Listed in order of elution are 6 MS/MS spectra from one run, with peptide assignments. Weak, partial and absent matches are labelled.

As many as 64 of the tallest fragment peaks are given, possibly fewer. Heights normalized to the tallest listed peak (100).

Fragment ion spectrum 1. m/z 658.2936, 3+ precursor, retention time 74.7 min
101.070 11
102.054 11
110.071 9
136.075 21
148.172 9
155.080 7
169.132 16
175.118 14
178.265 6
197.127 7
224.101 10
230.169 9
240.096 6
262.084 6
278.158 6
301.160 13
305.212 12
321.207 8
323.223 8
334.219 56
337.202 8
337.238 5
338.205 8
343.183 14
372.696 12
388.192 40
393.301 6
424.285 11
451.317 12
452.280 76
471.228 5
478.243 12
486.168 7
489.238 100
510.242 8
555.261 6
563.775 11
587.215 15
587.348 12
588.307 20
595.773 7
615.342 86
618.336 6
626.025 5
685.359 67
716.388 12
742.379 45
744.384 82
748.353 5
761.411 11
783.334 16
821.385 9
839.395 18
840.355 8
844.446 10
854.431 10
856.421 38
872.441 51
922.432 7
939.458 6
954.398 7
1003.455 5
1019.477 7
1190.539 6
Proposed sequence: [TMTpro]-FYEQM[Oxidation]NGPVTSGS[Phospho]R, high
Error: -6.7 ppm
Backbone bonds with an ion: 10 of 13
Fragment ions: immonium Q 101.070 | immonium E 102.054 | immonium Y 136.075 | int. GP 155.080 | int. PV-CO 169.132 | y1 175.118 | int. PV 197.127 | int. M[Oxidation]N 262.084 | y3-H3PO4 301.160 | cleaved tag 305.212 | y7-H3PO4++ 343.183 | y4-H3PO4 388.192 | a1 424.285 | b1 452.280 | y4 486.168 | y5-H3PO4 489.238 | y5 587.215 | a2 587.348 | y6-H3PO4 588.307 | b2 615.342 | y7-H3PO4 685.359 | a3 716.388 | y8-H3PO4 742.379 | b3 744.384 | y7 783.334 | y8 840.355 | a4 844.446 | b4-H2O 854.431 | y9-H3PO4 856.421 | b4 872.441 | y9 954.398 | y10-H3PO4 1003.455 | b5 1019.477 | b7 1190.539

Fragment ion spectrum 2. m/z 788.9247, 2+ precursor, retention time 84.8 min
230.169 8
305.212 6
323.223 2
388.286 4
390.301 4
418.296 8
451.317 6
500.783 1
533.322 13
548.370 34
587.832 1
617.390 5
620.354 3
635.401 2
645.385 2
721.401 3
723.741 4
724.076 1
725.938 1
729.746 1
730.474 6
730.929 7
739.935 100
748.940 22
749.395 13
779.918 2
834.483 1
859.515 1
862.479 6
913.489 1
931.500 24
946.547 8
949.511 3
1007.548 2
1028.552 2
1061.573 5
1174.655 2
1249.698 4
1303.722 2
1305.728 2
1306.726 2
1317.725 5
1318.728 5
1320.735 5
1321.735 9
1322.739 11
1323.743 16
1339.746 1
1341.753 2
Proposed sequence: [TMTpro]-IDSEIS[Phospho]PK[TMTpro], very high
Error: -3.7 ppm
Backbone bonds with an ion: 7 of 7
Fragment ions: cleaved tag 305.212 | a1 390.301 | b1 418.296 | y1 451.317 | b2 533.322 | y2 548.370 | y3-H3PO4 617.390 | b3 620.354 | a4 721.401 | y4-H3PO4 730.474 | parent-H3PO4++ 739.935 | b4 749.395 | parent-H2O++ 779.918 | a5 834.483 | y5-H3PO4 859.515 | b5 862.479 | b6-H3PO4 931.500 | y6-H3PO4 946.547 | b7-H3PO4 1028.552 | y7-H3PO4 1061.573

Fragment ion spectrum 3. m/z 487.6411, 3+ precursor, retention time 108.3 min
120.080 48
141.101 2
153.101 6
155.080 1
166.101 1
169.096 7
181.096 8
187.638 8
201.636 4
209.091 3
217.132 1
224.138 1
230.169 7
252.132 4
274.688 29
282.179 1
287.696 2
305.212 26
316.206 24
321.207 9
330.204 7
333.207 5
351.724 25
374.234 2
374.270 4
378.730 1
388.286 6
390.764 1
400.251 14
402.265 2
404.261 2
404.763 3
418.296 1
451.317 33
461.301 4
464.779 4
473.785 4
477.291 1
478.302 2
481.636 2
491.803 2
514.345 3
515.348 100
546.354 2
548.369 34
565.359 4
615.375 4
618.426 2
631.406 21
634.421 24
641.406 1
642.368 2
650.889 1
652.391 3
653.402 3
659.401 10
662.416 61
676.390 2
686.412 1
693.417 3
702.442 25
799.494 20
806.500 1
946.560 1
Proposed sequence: [TMTpro]-INVAVTRARR with an M+1 precursor, moderate
Fragment ions: cleaved tag 305.212 | y5++ 330.204 | b1 418.296 | parent-NH3+++ 481.636 | b8++ 565.359 | b3 631.406 | y5-NH3 642.368 | y5 659.401 | b4 702.442

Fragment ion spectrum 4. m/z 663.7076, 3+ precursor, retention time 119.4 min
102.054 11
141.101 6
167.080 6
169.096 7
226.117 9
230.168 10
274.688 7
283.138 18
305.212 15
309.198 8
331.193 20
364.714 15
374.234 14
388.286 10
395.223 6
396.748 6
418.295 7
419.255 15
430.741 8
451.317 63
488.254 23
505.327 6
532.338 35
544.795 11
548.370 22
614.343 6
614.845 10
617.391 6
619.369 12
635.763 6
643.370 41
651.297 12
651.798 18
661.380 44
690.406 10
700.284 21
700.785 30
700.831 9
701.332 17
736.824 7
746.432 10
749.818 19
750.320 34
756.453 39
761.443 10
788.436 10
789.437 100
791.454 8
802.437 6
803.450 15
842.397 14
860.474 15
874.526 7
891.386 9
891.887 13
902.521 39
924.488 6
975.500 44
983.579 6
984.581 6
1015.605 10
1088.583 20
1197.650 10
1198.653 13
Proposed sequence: [TMTpro]-NLEQILNGGES[Dehydrated]PK[TMTpro], high
Error: -8.9 ppm
Backbone bonds with an ion: 12 of 12
Fragment ions: immonium E 102.054 | int. S[Dehydrated]P 167.080 | y2++ 274.688 | cleaved tag 305.212 | y3++ 309.198 | y4-H2O++ 364.714 | b1 419.255 | y6++ 430.741 | y1 451.317 | b2 532.338 | y2 548.370 | y3 617.391 | b3-H2O 643.370 | b3 661.380 | y4 746.432 | a4 761.443 | b4 789.437 | y5 803.450 | y6 860.474 | a5 874.526 | b5 902.521 | b6 1015.605

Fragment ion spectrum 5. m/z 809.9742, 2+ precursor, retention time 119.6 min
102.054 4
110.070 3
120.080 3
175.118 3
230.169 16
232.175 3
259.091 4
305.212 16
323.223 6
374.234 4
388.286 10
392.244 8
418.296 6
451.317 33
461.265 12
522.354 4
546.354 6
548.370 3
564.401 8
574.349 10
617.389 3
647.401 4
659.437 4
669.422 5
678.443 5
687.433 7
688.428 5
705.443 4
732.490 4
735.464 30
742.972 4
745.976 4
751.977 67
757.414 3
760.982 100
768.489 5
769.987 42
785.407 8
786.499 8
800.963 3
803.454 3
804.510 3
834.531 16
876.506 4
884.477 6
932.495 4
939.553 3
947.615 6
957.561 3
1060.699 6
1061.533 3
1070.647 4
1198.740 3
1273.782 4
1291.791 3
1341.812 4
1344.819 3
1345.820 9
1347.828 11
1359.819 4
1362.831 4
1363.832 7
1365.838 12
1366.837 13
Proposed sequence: [TMTpro]-SS[Phospho]LLVGNLK[TMTpro], high
Error: -0.8 ppm
Backbone bonds with an ion: 8 of 8
Fragment ions: cleaved tag 305.212 | b1 392.244 | y1 451.317 | b2-H3PO4 461.265 | y2 564.401 | b3-H3PO4 574.349 | y3 678.443 | b4-H3PO4 687.433 | y4 735.464 | a4 757.414 | parent-H3PO4++ 760.982 | b4 785.407 | b5-H3PO4 786.499 | parent-H2O++ 800.963 | y5 834.531 | b5 884.477 | y6 947.615 | b7-H3PO4 957.561 | y7 1060.699 | b8-H3PO4 1070.647

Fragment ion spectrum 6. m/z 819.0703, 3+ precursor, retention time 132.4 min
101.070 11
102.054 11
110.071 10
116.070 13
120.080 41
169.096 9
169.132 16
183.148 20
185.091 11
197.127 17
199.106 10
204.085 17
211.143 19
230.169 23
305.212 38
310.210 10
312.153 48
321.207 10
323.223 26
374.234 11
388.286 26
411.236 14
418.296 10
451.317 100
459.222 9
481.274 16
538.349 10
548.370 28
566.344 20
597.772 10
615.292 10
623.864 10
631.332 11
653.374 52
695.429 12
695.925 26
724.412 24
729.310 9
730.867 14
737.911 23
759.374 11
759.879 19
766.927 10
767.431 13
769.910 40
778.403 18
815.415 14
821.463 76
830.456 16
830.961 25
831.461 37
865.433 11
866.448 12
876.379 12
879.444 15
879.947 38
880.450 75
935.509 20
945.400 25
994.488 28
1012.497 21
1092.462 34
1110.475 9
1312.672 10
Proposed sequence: [TMTpro]-S[Phospho]QEFSFPVDVNPASDK[TMTpro], high
Error: -3.0 ppm
Backbone bonds with an ion: 9 of 15
Fragment ions: immonium Q 101.070 | immonium E 102.054 | immonium F 120.080 | cleaved tag 305.212 | int. PVD 312.153 | y5++ 411.236 | y1 451.317 | int. FPVD 459.222 | y2 566.344 | b3-H3PO4 631.332 | y3 653.374 | y4 724.412 | b3 729.310 | b4-H3PO4 778.403 | y5 821.463 | b5-H3PO4 865.433 | b4 876.379 | y6 935.509 | b5-H2O 945.400 | b6-H3PO4 1012.497 | b6-H2O 1092.462 | b6 1110.475

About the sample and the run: The sample: fraction: 7. The protease here was trypsin. Frag. method: HCD.